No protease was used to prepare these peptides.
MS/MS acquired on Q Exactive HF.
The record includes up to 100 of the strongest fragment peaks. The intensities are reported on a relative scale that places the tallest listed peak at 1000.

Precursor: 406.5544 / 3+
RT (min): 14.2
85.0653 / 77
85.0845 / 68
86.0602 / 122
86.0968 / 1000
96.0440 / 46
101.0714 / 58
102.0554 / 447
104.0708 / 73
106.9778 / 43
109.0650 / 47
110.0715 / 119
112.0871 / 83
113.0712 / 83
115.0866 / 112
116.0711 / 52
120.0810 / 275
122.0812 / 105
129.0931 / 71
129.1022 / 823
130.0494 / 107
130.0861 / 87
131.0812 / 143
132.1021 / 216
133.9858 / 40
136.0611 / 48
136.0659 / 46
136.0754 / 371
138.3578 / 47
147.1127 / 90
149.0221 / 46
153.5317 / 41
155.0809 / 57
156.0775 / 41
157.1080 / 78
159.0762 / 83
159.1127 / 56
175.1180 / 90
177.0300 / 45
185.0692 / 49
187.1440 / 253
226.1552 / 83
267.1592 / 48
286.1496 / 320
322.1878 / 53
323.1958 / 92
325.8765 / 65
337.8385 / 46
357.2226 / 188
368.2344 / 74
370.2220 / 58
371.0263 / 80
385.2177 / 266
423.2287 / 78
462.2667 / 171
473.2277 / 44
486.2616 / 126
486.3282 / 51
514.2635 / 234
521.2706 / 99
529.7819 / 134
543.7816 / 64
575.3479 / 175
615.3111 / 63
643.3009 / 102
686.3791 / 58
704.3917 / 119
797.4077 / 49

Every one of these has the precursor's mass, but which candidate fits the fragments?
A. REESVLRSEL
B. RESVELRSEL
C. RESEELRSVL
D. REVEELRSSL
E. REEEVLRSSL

REVEELRSSL (D). b and y ions matched: 3 for A, 3 for B, 3 for C, 9 for D and 6 for E.

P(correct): 99%
Annotation: 86.0968 = L/I immonium, 102.0554 = E immonium, 286.1496 = b2, 385.2177 = b3, 514.2635 = b4, 132.1021 = y1, 357.2226 = a3, 575.3479 = y5, 462.2667 = y4, 704.3917 = y6, 643.3009 = b5, 112.0871 = R-NH3 immonium, 543.7816 = b9^2, 615.3111 = a5, 686.3791 = y6-H2O